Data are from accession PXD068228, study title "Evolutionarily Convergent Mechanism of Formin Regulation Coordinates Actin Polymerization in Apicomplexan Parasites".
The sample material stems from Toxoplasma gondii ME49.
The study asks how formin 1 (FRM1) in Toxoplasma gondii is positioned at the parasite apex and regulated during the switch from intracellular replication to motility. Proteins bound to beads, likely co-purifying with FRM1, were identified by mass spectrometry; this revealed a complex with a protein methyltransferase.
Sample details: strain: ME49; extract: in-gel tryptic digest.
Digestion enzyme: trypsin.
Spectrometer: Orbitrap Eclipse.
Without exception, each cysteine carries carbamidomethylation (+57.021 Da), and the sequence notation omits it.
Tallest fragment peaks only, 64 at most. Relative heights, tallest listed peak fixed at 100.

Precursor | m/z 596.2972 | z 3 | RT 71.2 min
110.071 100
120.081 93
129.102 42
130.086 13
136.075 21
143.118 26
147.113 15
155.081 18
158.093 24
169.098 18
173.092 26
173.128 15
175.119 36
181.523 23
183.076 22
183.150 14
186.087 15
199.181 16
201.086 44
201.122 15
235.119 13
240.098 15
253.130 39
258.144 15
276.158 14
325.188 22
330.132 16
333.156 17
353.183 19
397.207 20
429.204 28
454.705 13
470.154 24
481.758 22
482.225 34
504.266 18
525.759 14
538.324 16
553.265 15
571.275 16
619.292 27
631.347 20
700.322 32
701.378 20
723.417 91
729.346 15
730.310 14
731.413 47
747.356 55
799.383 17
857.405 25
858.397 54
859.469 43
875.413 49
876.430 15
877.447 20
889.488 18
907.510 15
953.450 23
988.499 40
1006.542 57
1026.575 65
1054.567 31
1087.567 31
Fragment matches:
747.356,y6
858.397,y7-NH3
875.413,y7
201.086,b2
129.102,y1-H2O
988.499,y8
482.225,b5-H2O
700.322,b7
1087.567,y9
429.204,y7-H2O 2+
619.292,y5
173.092,a2
857.405,y7-H2O
183.076,b2-H2O
353.183,b4-H2O
504.266,y4
799.383,b8
571.275,b6
330.132,int. EAE
553.265,b6-H2O
729.346,y6-H2O
240.098,b3-H2O
147.113,y1
258.144,y2-H2O
276.158,y2
130.086,y1-NH3
Possible identities:
1. EAGLEAEVLQQDDIEK [very strong]
Bond coverage: 10 of 15; Protein match: Leucyl aminopeptidase LAP (LAP, S8GHV2); Position in protein: 492-507; Neutral mass: 1785.870 Da; Stretches of unproven order: E1-A2, G3-A6, D13-I14